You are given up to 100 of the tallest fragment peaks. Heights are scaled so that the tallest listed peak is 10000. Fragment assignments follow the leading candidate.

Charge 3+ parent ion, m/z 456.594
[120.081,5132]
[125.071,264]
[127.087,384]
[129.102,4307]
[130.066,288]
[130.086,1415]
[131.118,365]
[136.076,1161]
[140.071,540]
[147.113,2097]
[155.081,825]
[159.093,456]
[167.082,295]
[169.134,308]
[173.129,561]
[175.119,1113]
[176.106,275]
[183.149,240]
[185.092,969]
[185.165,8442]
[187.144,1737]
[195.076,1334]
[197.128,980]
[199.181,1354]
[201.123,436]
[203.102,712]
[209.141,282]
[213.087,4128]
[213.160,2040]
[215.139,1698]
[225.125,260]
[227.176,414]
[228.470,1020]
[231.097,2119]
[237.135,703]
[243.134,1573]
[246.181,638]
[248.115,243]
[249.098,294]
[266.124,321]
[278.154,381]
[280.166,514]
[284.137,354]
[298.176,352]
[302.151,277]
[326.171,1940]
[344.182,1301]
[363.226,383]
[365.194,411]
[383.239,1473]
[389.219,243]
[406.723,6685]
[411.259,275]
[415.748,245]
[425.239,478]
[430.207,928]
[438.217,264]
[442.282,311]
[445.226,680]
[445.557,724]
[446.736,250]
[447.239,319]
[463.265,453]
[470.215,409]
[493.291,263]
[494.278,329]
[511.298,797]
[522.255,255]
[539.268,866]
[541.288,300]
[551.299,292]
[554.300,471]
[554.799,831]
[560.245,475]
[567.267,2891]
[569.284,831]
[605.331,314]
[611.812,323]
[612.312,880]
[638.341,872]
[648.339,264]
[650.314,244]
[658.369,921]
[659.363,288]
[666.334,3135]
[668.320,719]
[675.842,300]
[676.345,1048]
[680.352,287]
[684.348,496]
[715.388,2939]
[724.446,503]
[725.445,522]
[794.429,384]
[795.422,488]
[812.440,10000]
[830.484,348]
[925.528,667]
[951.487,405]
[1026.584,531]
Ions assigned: immonium F 120.08, PG-CO internal 127.09, y1-H2O+ 129.10, y1-NH3+ 130.09, y1+ 147.11, PG internal 155.08, a2+ 185.17, TL-CO internal 187.14, TL-H2O internal 197.13, ET-CO internal 203.10, HV-CO internal 209.14, ET-H2O internal 213.09, b2+ 213.16, TL internal 215.14, IE-H2O internal 225.13, ET internal 231.10, HV internal 237.14, IE internal 243.13, y2+ 246.18, QH internal 266.12, PGF internal 302.15, IET-H2O internal 326.17, IET internal 344.18, QHV internal 365.19, y3+ 383.24, y7++ 406.72, b4-H2O+ 425.24, PGFQ internal 430.21, y8++ 463.27, GFQH internal 470.22, y4-H2O+ 493.29, y4-NH3+ 494.28, y4+ 511.30, PGFQH internal 567.27, y5+ 658.37, PGFQHV internal 666.33, y6+ 715.39, y7-NH3+ 795.42, y7+ 812.44, y8+ 925.53, y9+ 1026.58
Call: VIETLPGFQHVK (prob. 99%)
Chemical formula: C64H102N16O17
Theoretical neutral mass: 1366.7609 Da
Share of listed intensity explained: 72%
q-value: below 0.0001
Source protein: Histidine protein methyltransferase 1 homolog (METTL18, O95568)
Protein positions: 117-128

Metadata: Source organism: Homo sapiens. Pull-down of endogenously NeonGreen-tagged DNA polymerase theta (Polθ) from nuclear extracts of HEK-293T knock-in cells to identify its binding partners, compared with the same beads incubated in extracts of untagged parental HEK cells. The study addresses how Polθ repairs DNA double-strand breaks in mitosis and interacts with homologous recombination proteins; three independent experiments were analysed. Sample details: strain: HEK-293T; material: nuclear extract; extract: mNeonGreen-Trap immunoprecipitation. The peptides result from digestion with trypsin. Instrument = Orbitrap Exploris 480; fragmentation = HCD.